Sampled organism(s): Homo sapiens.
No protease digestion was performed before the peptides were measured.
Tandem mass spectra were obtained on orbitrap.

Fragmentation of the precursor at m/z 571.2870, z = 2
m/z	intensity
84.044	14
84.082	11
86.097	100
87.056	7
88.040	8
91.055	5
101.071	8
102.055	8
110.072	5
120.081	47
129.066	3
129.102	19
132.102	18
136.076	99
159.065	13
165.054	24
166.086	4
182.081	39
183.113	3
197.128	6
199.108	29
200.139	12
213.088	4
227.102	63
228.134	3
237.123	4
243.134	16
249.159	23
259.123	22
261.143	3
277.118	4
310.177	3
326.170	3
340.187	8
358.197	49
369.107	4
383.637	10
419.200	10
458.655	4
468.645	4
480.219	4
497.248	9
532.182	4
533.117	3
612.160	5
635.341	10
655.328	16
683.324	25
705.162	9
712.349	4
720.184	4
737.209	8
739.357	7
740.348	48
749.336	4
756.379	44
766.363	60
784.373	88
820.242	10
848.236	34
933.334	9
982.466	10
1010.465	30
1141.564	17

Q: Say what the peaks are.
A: 132.102 -> y1 +I | 261.143 -> y2 +E | 358.197 -> y3 +P | 497.248 -> b4 | 683.324 -> b5 +W | 784.373 -> b6 +T | 1010.465 -> b8 +PE | 243.134 -> y2-H2O | 340.187 -> y3-H2O | 480.219 -> b4-NH3 | 766.363 -> b6-H2O | 87.056 -> a1 | 655.328 -> a5 | 756.379 -> a6 | 982.466 -> a8 | 1141.564 -> prec | 84.044 -> immonium E-H2O | 86.097 -> immonium L/I | 102.055 -> immonium E

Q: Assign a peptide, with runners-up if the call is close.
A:
  NPREWTPEI (0.99)

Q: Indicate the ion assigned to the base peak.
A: m/z 86.097 is immonium L/I: the immonium ion of leucine or isoleucine.

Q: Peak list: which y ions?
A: y1, y2 and y3.